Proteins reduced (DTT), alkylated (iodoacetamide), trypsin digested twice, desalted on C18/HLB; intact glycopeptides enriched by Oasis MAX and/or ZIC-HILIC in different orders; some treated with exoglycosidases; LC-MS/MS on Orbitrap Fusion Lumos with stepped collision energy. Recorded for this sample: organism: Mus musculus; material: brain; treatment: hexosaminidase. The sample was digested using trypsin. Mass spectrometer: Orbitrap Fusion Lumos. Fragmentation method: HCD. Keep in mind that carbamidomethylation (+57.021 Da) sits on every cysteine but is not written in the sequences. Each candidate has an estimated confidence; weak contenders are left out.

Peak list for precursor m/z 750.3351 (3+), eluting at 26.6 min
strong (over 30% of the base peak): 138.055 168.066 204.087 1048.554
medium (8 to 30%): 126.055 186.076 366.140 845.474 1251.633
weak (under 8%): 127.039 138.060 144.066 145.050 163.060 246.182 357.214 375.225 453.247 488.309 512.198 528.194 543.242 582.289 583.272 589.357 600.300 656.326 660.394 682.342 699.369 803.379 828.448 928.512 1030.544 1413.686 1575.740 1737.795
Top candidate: AN[Glycan:HexNAc3Hex4Fuc1]ATIEVK (90%)
PTMs: an N-glycan of composition HexNAc3Hex4Fuc1 on N2; Error: +4.8 ppm; Share of listed intensity explained: 91%; Measured neutral mass: 2247.983 Da; Order not shown by the fragments: A1-N2
Fragment matches: 138.055 = HexNAc fragment; 144.066 = HexNAc fragment; 168.066 = HexNAc-2H2O; 186.076 = HexNAc-H2O; 204.087 = HexNAc; 246.182 = y2; 357.214 = y3-18; 366.140 = HexHexNAc; 375.225 = y3; 453.247 = b5-18; 488.309 = y4; 512.198 = HexHexNAcFuc; 528.194 = Hex2HexNAc; 582.289 = b6-18; 583.272 = b6-17; 589.357 = y5; 600.300 = b6; 660.394 = y6; 682.342 = b7-17; 699.369 = b7; 845.474 = Y0; 1048.554 = Y1; 1251.633 = Y2; 1413.686 = Y3; 1575.740 = Y4; 1737.795 = Y5